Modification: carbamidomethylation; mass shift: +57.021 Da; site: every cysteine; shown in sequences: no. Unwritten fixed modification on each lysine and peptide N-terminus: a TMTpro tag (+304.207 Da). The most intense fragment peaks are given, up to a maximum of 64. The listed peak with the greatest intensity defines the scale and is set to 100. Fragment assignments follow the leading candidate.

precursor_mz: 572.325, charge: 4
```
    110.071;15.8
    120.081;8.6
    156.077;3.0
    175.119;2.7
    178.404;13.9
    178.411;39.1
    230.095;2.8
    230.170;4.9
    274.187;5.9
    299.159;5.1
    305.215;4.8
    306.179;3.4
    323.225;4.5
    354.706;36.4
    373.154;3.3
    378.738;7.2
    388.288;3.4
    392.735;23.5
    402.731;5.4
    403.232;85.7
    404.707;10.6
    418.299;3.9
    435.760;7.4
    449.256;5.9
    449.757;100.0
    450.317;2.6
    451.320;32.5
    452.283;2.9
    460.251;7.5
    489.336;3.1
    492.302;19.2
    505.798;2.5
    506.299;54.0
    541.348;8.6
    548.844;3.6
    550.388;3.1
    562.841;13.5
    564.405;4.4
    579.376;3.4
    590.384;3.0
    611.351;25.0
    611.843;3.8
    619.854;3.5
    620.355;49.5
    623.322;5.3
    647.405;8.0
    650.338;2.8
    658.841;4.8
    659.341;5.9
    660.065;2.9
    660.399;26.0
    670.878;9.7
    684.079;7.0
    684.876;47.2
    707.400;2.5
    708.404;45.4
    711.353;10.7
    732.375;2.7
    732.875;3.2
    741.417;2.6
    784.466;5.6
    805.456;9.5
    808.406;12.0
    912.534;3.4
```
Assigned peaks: 451.320 -> y1 +K | 611.351 -> y2 +C | 306.179 -> y2^2 | 708.404 -> y3 +P | 354.706 -> y3^2 | 805.456 -> y4 +P | 403.232 -> y4^2 | 418.299 -> b1 +I | 489.336 -> b2 +A | 590.384 -> b3 +T | 647.405 -> b4 +G | 784.466 -> b5 +H | 392.735 -> b5^2 | 449.757 -> b6^2 +N | 506.299 -> b7^2 +I | 562.841 -> b8^2 +I | 620.355 -> b9^2 +D | 684.876 -> b10^2 +E | 741.417 -> b11^2 +L | 611.843 -> b9-17^2 | 110.071 -> imm(H) | 305.215 -> whole tag
Likeliest peptide: IATGHNIIDELPPCK, 99%
Modifications: only the fixed ones
Intensity explained: 66%
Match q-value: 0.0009
Organism: Homo sapiens
Residues the ladder does not order: none

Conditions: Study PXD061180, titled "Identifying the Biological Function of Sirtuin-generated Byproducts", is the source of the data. The sample originates from Homo sapiens. Experimental condition: strain: HCT116; material: cell lysate; extract: soluble fraction after 48-58 °C heat gradient; multiplexed treatments: water control, O-acetyl-ADP-ribose, ADP-ribose, nicotinamide, NAD, AMP (1 mM each). Peptides were produced with trypsin as the protease. Note that the data were acquired on Orbitrap Fusion Lumos with HCD fragmentation.